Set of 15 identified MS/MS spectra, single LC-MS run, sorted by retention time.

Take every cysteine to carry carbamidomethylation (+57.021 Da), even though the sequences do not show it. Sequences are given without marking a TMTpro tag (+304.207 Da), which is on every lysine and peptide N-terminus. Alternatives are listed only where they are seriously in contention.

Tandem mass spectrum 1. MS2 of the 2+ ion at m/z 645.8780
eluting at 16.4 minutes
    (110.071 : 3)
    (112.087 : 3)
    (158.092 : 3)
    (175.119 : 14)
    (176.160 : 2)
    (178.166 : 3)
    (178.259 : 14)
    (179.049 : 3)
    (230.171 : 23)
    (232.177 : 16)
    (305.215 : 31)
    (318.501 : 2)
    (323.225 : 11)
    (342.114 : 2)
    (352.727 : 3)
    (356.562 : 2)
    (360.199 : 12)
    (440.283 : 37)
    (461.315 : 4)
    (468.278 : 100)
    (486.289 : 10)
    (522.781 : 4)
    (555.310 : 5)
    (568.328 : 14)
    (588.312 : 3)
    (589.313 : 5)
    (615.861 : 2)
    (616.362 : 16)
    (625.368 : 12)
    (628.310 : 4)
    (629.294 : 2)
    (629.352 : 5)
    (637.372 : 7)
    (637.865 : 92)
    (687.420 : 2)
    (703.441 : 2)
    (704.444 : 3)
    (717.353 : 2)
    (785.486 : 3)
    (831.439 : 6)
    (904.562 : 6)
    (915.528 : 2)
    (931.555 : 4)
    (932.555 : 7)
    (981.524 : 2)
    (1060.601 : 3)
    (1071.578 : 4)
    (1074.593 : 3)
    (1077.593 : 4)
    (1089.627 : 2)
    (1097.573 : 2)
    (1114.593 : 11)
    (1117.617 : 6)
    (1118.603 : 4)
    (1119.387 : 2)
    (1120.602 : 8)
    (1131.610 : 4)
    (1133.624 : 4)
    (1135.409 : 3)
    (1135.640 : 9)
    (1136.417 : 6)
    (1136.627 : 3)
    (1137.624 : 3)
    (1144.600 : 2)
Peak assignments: 112.09: imm R-NH3, 158.09: y1-NH3, 175.12: y1, 305.22: tag ion, 360.20: y3, 461.32: b1, 588.31: y5, 703.44: b3, 717.35: y6, 785.49: b4-NH3, 931.56: b5
Candidates:
1. RLEVEQGR | probable, 90%

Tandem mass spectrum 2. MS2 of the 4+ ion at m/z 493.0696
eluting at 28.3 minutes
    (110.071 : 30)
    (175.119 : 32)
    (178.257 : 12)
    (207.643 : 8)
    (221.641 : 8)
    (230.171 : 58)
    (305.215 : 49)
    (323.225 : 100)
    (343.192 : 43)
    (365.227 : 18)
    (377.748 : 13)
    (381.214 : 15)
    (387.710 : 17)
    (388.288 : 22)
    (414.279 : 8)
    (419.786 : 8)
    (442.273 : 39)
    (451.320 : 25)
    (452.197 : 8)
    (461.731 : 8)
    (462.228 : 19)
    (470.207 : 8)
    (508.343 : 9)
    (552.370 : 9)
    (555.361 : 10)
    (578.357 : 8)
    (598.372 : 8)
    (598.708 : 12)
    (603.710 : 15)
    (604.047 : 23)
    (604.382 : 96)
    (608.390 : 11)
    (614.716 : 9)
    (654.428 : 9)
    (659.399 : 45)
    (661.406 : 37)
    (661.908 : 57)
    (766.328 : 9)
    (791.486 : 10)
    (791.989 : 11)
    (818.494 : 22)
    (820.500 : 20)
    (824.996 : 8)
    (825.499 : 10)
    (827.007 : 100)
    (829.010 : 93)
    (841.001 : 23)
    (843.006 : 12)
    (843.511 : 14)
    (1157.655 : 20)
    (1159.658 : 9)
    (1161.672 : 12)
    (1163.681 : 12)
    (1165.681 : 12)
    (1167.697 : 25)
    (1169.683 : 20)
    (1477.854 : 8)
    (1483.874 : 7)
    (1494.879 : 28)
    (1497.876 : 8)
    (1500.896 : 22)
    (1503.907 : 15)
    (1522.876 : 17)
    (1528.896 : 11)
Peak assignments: 110.07: imm H, 175.12: y1, 221.64: b1(2+), 305.22: tag ion, 377.75: y3(2+), 414.28: a1, 442.27: b1, 555.36: b2, 608.39: b5(2+), 654.43: b3
Candidates:
1. HIVKEFKR | probable, 90%
Protein's organism: Mus musculus

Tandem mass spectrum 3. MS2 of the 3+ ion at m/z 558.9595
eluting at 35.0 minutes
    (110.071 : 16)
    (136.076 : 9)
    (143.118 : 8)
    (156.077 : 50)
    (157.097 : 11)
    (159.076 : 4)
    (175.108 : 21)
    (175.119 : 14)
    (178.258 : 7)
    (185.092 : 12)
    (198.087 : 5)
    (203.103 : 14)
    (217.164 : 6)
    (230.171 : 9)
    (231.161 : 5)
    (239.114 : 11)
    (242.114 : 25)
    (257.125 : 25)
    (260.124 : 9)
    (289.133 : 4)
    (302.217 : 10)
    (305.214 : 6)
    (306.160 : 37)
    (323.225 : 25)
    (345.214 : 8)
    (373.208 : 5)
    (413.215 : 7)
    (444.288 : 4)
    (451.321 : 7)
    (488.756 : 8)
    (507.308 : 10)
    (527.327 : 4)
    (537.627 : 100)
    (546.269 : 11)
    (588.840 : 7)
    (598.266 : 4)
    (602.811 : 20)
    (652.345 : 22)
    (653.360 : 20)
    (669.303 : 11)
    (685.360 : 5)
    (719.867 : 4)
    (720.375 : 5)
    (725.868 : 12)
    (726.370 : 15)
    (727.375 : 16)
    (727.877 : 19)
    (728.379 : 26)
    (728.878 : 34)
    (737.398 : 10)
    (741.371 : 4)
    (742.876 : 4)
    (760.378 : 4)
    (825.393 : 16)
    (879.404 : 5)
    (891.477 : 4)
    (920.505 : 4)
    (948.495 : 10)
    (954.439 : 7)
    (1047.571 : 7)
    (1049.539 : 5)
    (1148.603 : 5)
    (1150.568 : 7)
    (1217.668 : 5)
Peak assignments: 136.08: imm Y, 175.12: y1, 231.16: b1(2+), 289.13: y2-NH3, 305.21: tag ion, 306.16: y2, 537.63: p-CH4SO(3+), 598.27: y4, 669.30: y5, 685.36: b9(2+), 825.39: y7, 954.44: y8
Candidates:
1. RM[Oxidation]IEGVAYEMR | probable, 90%
Protein's organism: Mus musculus

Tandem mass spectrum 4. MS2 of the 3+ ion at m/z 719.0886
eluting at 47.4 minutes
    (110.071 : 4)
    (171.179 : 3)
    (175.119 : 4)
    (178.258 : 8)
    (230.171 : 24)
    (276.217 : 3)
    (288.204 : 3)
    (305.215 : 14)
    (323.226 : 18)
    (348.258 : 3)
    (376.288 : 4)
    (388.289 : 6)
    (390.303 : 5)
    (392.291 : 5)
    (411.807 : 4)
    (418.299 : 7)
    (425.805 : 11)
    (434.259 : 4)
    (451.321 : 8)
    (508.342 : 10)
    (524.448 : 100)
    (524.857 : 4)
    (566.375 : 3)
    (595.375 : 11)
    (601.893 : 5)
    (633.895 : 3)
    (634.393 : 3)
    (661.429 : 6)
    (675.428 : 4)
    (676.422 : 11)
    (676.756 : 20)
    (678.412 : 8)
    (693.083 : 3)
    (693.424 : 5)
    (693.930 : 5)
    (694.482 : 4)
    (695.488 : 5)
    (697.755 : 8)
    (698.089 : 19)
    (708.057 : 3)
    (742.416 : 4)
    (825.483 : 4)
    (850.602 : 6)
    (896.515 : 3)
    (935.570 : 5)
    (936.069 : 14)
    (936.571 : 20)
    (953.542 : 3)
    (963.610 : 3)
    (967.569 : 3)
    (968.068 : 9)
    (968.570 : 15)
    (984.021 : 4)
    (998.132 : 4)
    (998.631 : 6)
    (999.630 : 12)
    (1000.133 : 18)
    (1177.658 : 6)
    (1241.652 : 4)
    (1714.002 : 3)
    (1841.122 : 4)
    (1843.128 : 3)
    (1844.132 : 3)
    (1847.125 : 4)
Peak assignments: 305.22: tag ion, 390.30: a1, 418.30: b1, 425.81: b2(2+), 451.32: y1, 508.34: y2, 524.86: b4(2+), 595.38: y3, 633.90: b6(2+), 634.39: b6(2+)+i, 678.41: y4-CH4SO, 697.76: p-CH4SO(3+), 698.09: p-CH4SO(3+)+i, 742.42: y4, 825.48: y5-CH4SO, 850.60: b2, 896.52: y6-CH4SO, 1241.65: y9-CH4SO
Candidates:
1. LKPTM[Oxidation]AFM[Oxidation]SGK | probable, 90%
Protein's organism: Mus musculus

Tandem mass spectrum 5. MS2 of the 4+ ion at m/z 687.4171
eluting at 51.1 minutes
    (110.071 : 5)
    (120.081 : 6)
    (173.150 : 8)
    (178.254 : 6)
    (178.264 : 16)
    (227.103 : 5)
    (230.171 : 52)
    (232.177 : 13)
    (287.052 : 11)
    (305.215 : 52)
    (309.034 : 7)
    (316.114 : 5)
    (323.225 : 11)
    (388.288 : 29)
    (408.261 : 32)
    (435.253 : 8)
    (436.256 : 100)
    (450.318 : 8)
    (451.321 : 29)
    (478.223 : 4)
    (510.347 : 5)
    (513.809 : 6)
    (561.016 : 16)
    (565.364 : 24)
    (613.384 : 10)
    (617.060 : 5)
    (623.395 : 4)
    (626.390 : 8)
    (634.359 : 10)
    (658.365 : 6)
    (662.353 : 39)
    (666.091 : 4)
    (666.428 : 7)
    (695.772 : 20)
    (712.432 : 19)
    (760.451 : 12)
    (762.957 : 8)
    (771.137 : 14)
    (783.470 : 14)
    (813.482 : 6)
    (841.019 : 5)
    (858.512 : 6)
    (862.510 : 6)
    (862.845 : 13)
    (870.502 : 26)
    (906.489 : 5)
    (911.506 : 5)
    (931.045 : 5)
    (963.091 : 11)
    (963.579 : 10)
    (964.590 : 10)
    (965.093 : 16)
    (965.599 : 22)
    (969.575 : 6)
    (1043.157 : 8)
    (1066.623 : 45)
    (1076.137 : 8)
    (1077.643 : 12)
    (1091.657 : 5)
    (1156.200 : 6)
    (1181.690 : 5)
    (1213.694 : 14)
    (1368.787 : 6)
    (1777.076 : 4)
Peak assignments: 120.08: imm F, 227.10: PE internal, 305.22: tag ion, 408.26: a1, 436.26: b1, 451.32: y1, 561.02: b7(3+), 565.36: y2, 626.39: b9(3+), 634.36: a3, 662.35: b3, 695.77: y11(3+), 712.43: y3, 771.14: y13(3+), 783.47: y4, 813.48: PEPGK internal, 841.02: b7(2+), 870.50: y5, 969.58: y6, 1043.16: y11(2+), 1066.62: y7, 1091.66: b12(2+), 1156.20: y13(2+)
Candidates:
1. MPEPGKKPVSAFNK | confident, 99%
Protein's organism: Mus musculus

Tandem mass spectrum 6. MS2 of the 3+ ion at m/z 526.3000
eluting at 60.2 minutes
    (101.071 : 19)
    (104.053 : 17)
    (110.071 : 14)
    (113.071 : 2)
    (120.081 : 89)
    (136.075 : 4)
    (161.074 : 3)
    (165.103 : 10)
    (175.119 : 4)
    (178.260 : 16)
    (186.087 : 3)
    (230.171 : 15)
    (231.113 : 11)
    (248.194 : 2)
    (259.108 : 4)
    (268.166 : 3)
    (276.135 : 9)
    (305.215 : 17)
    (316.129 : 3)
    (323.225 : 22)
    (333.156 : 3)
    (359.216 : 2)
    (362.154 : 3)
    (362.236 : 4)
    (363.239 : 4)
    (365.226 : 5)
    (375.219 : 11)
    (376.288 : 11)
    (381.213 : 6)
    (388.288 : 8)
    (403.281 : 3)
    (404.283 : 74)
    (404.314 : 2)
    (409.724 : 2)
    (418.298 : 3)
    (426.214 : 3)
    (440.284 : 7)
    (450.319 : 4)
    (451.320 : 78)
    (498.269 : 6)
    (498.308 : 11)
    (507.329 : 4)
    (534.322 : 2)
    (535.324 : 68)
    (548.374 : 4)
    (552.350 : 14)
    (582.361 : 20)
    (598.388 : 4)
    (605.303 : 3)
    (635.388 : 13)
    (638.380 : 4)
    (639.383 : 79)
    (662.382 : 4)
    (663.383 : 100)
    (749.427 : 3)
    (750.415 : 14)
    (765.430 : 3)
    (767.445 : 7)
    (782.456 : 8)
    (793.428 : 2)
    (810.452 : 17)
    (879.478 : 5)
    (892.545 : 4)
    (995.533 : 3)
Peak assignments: 101.07: imm Q, 104.05: imm M, 120.08: imm F, 186.09: QG internal, 276.14: QF internal, 305.22: tag ion, 333.16: FQG internal, 376.29: a1, 404.28: b1, 451.32: y1, 507.33: a2, 535.32: b2, 582.36: y2, 635.39: a3, 639.38: y3, 663.38: b3, 749.43: y4-H2O, 750.42: y4-NH3, 767.45: y4, 782.46: a4, 793.43: b4-NH3, 810.45: b4, 995.53: b6
Candidates:
1. VMQFQGMK | confident, 99%
Protein's organism: Mus musculus

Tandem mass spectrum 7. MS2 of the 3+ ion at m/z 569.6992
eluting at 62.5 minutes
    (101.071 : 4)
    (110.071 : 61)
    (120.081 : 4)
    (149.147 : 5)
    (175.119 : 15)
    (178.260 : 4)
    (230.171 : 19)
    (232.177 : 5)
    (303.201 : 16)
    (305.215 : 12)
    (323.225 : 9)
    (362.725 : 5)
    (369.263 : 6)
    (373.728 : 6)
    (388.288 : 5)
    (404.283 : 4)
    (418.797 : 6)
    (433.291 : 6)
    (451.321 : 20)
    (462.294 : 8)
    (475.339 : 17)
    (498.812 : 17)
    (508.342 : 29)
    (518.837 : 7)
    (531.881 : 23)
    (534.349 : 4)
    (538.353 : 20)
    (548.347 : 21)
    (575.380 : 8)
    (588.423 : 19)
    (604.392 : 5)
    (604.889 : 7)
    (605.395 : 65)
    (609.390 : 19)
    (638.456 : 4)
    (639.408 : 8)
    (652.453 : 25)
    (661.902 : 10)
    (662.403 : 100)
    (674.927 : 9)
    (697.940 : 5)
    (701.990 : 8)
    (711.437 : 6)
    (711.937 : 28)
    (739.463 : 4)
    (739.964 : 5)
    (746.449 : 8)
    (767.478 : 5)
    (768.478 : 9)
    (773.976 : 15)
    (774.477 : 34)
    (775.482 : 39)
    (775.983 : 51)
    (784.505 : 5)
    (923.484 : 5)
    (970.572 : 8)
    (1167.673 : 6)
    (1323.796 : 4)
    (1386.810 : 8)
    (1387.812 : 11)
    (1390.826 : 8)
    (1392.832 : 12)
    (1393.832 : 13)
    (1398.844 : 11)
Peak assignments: 101.07: imm Q, 175.12: y1, 305.22: tag ion, 369.26: b1(2+), 462.29: b3(2+), 518.84: b4(2+), 575.38: b5(2+), 639.41: b6(2+), 674.93: b7(2+), 767.48: y7-NH3, 784.51: y7, 970.57: y9
Candidates:
1. KGELLQALAR | probable, 90%
Protein's organism: Mus musculus

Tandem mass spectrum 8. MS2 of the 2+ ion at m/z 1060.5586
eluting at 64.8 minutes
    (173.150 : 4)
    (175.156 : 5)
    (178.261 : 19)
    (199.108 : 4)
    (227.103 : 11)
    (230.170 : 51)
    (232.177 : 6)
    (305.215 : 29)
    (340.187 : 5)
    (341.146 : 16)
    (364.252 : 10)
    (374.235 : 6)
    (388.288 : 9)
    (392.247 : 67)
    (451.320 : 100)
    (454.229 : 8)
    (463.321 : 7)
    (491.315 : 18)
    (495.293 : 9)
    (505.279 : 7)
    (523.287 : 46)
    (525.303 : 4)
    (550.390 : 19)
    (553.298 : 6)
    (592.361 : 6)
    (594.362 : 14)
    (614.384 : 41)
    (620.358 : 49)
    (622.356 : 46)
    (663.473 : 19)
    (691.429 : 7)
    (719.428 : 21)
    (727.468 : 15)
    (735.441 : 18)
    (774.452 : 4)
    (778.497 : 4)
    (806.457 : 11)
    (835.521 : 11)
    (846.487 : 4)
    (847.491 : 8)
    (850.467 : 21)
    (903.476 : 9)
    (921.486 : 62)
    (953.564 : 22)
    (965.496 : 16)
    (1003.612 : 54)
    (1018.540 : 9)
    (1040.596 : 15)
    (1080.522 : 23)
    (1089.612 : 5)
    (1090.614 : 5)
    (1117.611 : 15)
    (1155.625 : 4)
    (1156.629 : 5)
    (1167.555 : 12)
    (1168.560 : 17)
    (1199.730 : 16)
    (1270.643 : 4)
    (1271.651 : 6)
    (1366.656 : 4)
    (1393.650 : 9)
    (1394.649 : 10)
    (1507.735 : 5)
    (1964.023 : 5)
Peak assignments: 199.11: PE-CO internal, 227.10: PE internal, 305.22: tag ion, 340.19: PEI internal, 364.25: a1, 392.25: b1, 451.32: y1, 495.29: a2, 505.28: b2-H2O, 523.29: b2, 594.36: a3, 614.38: y2, 622.36: b3, 727.47: y3, 735.44: b4, 850.47: b5, 953.56: y5, 965.50: b6, 1040.60: y6, 1080.52: b7, 1155.63: y7, 1156.63: y7+i, 1167.56: b8, 1168.56: b8+i, 1270.64: y8, 1271.65: y8+i, 1393.65: b10, 1394.65: b10+i
Candidates:
1. SMVLDDDSPEIYK | confident, 99%
Protein's organism: Mus musculus
Likely also present: SVEVSDPVPAGDLVK, 2+, precursor 1060.61. Ions: 491.32: b2, 550.39: y2, 620.36: b3, 663.47: y3, 719.43: b4, 778.50: y4, 806.46: b5, 835.52: y5, 921.49: b6, 1003.61: y7, 1018.54: b7, 1117.61: b8, 1199.73: y9

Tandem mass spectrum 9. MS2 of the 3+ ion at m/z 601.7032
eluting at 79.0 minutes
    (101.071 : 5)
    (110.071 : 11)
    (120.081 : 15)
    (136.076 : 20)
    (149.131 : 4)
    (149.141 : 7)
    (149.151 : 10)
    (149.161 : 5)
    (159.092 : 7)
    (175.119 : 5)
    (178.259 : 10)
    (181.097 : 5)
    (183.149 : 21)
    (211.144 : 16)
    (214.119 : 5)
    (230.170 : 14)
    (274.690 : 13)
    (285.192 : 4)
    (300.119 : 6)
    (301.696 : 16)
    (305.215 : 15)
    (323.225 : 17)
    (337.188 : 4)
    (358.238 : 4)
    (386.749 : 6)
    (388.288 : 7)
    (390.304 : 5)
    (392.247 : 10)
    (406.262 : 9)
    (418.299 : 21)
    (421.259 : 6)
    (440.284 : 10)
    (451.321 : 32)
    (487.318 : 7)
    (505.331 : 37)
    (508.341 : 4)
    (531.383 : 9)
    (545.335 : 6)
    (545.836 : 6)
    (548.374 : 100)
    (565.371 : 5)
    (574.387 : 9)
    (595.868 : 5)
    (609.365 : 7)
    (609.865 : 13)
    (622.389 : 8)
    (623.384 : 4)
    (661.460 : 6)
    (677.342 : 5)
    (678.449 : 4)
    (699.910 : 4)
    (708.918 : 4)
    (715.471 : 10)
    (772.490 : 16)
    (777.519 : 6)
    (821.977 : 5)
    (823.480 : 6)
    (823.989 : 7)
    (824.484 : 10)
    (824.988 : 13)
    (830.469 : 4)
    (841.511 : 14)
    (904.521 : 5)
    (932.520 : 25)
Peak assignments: 274.69: y2(2+), 305.22: tag ion, 392.25: b1, 451.32: y1, 487.32: b2-H2O, 505.33: b2, 548.37: y2, 574.39: a3, 661.46: y3, 715.47: b4, 772.49: b5, 904.52: a6, 932.52: b6
Candidates:
1. SIPLGCPLLPK | probable, 90%
Protein's organism: Mus musculus

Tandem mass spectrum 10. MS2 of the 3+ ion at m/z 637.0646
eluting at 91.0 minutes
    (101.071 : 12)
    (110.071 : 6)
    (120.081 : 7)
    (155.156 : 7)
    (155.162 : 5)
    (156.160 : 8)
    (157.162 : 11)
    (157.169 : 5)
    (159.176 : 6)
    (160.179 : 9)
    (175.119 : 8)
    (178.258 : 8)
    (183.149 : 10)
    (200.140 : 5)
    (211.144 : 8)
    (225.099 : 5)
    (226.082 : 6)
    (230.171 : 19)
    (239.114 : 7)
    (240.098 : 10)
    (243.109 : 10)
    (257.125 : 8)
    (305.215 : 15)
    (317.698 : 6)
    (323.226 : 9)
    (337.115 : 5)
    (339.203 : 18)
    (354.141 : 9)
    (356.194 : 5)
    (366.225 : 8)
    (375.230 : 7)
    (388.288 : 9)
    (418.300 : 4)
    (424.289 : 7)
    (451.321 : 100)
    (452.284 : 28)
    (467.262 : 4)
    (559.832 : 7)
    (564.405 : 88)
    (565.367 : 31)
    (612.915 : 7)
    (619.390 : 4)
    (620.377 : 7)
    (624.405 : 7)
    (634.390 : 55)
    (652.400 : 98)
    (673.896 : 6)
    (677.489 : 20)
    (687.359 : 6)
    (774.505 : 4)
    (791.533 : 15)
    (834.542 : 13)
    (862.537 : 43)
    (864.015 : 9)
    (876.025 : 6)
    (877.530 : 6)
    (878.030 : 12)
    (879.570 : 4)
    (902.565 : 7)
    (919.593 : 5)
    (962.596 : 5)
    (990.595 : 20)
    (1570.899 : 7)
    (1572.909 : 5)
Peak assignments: 101.07: imm Q, 120.08: imm F, 183.15: PL-CO internal, 211.14: PL internal, 243.11: QN internal, 257.13: QQ internal, 305.22: tag ion, 339.20: PLQ internal, 356.19: QNL internal, 424.29: a1, 451.32: y1, 452.28: b1, 467.26: PLQQ internal, 564.41: y2, 565.37: b2, 624.41: a3, 634.39: b3-H2O, 652.40: b3, 677.49: y3, 774.51: y4-NH3, 791.53: y4, 834.54: a5, 862.54: b5, 902.57: y5-NH3, 919.59: y5, 962.60: a6, 990.60: b6
Candidates:
1. FLSPLQQNLLK | confident, 99%
Protein's organism: Mus musculus

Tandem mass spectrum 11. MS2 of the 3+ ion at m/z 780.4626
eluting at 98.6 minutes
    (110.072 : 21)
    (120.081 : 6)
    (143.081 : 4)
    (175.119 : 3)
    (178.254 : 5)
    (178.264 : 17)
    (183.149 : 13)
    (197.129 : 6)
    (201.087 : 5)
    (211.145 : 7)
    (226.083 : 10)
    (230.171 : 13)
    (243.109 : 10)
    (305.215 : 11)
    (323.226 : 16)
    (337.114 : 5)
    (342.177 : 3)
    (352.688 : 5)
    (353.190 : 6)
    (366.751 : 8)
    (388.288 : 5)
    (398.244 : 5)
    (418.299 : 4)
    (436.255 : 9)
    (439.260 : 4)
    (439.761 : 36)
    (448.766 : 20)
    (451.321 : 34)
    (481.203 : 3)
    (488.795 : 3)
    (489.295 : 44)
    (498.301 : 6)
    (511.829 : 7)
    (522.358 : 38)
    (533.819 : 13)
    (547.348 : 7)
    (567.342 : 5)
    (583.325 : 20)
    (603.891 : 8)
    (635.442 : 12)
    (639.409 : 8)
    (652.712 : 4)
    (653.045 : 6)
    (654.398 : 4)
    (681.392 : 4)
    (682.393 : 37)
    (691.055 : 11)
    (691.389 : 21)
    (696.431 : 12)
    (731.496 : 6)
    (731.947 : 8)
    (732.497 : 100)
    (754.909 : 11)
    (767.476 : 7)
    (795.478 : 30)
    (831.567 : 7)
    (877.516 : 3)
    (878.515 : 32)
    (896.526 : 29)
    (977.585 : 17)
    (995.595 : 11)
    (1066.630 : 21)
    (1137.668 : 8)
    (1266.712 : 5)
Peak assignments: 120.08: imm F, 143.08: AA internal, 183.15: PL-CO internal, 197.13: VP internal, 201.09: AE internal, 211.15: PL internal, 243.11: NQ internal, 305.22: tag ion, 342.18: NQV internal, 366.75: y4(2+), 436.26: b1, 451.32: y1, 522.36: y2, 583.33: b2, 635.44: y3, 654.40: a3, 682.39: b3, 732.50: y4, 795.48: b4, 831.57: y5, 878.52: b5-H2O, 896.53: b5, 977.59: b6-H2O, 995.60: b6, 1066.63: b7, 1137.67: b8, 1266.71: b9
Candidates:
1. MFVLTVAAENQVPLAK | confident, 99%
Protein's organism: Mus musculus

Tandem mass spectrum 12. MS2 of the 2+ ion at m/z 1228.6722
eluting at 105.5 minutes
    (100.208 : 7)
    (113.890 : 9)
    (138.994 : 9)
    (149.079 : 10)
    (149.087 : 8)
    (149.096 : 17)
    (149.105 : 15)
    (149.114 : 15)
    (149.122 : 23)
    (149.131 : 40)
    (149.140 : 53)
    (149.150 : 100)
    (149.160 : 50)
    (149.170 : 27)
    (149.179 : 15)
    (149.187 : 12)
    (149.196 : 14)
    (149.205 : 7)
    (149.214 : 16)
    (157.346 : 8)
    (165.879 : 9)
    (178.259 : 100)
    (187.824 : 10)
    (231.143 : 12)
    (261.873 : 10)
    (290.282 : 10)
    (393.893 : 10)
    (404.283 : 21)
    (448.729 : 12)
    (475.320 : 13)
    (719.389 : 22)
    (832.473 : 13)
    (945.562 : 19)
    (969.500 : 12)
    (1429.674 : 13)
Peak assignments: 404.28: b1, 475.32: b2, 719.39: b4, 832.47: b5, 945.56: b6
Candidates:
1. VADELLFEELLTPEGAHIR | probable, 90%
Protein's organism: Mus musculus

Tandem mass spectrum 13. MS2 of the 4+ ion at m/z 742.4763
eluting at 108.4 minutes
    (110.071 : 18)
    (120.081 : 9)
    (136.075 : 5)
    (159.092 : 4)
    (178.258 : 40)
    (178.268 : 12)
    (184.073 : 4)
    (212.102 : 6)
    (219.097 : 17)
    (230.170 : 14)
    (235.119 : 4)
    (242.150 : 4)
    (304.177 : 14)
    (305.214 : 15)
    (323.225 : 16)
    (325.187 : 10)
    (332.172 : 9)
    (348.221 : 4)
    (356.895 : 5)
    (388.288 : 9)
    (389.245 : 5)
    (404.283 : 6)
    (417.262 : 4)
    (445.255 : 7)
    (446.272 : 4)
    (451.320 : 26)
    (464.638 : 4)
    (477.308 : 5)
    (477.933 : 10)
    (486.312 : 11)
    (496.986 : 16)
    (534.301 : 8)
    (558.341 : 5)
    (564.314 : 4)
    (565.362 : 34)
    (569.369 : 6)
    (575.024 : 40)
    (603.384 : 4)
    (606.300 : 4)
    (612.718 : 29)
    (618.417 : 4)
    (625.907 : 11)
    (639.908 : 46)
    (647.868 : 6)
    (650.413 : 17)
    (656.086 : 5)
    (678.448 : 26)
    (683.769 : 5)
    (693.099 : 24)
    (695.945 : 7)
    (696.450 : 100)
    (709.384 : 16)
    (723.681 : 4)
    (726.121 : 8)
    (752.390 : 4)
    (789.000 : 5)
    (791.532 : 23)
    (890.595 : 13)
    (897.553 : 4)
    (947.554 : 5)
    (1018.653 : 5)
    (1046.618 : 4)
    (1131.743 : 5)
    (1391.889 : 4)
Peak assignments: 110.07: imm H, 120.08: imm F, 235.12: PH internal, 242.15: LQ internal, 305.21: tag ion, 332.17: PPH internal, 445.26: LPPH internal, 451.32: y1, 477.31: b3-H2O(2+), 486.31: b3(2+), 558.34: PPHLL internal, 565.36: y2, 575.02: b10(3+), 612.72: b11(3+), 639.91: b6(2+), 650.41: b12(3+), 678.45: y3, 693.10: b13(3+), 696.45: b7(2+), 726.12: b14(3+), 791.53: y4, 890.60: y5, 1018.65: y6, 1131.74: y7, 1391.89: b7
Candidates:
1. FKSPPILPPHLLQVILNK | confident, 99%
Protein's organism: Mus musculus

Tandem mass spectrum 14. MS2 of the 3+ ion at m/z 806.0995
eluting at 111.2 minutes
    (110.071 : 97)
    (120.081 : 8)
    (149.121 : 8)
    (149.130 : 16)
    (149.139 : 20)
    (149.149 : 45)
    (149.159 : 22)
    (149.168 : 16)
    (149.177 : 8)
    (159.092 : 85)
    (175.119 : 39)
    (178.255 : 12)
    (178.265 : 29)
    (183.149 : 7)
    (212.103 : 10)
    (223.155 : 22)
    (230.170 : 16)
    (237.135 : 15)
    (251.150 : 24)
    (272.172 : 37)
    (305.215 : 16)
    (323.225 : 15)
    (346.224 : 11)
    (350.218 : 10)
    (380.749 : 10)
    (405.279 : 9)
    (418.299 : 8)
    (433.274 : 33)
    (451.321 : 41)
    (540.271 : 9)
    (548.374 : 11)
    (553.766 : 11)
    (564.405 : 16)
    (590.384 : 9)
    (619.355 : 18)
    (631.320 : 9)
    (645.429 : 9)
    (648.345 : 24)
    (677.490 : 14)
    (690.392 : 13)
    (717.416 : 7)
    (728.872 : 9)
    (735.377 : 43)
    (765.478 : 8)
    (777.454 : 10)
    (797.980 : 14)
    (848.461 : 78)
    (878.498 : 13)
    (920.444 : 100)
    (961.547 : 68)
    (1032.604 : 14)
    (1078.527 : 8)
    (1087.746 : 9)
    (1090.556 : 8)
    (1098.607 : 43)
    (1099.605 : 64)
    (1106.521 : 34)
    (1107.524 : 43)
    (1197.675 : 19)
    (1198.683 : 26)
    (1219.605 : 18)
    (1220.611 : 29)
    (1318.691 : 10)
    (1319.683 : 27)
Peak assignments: 110.07: imm H, 159.09: imm W, 175.12: y1, 212.10: PN internal, 223.16: HL-CO internal, 237.14: VH internal, 251.15: HL internal, 305.22: tag ion, 350.22: LVH internal, 405.28: a1, 433.27: b1, 619.36: b2, 631.32: y5-NH3, 648.35: y5, 690.39: b3, 735.38: y6, 848.46: y7, 920.44: b5, 961.55: y8, 1078.53: a6, 1098.61: y9, 1106.52: b6, 1107.52: b6+i, 1197.68: y10, 1198.68: y10+i, 1219.61: b7, 1318.69: b8
Candidates:
1. QWADDWLVHLISPNVYR | confident, 99%
Protein's organism: Mus musculus

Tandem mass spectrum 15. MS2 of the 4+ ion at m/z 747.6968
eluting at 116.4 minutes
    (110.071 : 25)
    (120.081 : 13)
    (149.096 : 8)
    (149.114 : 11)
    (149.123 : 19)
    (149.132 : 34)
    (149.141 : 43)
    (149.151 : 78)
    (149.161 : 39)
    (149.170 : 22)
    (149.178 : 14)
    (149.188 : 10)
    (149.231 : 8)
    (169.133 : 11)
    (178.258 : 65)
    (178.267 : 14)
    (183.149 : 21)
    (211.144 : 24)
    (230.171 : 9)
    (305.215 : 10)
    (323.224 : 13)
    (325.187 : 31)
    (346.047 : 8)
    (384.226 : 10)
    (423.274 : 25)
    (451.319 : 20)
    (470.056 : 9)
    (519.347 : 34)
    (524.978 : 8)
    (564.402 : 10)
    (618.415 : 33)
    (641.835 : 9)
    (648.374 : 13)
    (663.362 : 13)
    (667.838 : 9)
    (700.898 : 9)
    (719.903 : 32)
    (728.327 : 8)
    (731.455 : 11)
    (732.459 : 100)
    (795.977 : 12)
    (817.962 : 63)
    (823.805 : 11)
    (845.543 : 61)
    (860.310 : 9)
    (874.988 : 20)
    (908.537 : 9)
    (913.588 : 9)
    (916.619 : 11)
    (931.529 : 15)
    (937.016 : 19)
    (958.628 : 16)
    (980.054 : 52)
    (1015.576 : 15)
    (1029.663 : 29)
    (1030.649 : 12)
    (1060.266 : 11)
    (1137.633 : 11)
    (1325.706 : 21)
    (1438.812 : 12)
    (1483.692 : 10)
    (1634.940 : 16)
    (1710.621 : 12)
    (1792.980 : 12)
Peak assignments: 183.15: PL-CO internal, 211.14: PL internal, 305.22: tag ion, 325.19: PLN internal, 384.23: y3(2+), 519.35: b2, 618.42: b3, 663.36: y9(2+), 719.90: y10(2+), 732.46: b4, 817.96: y12(2+), 823.81: y20(3+), 845.54: b5, 874.99: y13(2+), 931.53: y14(2+), 958.63: b6, 980.05: y15(2+), 1015.58: y16(2+), 1029.66: b7, 1137.63: y7, 1325.71: y9, 1438.81: y10, 1634.94: y12
Candidates:
1. TLVNLLAPLNPVLSTAALDCKR | confident, 99%
Protein's organism: Mus musculus

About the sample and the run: Sample organism: Mus musculus. Conditions of this sample: material: heart. Proteolytic enzyme: trypsin. Run on Orbitrap Fusion Lumos, fragmented with HCD.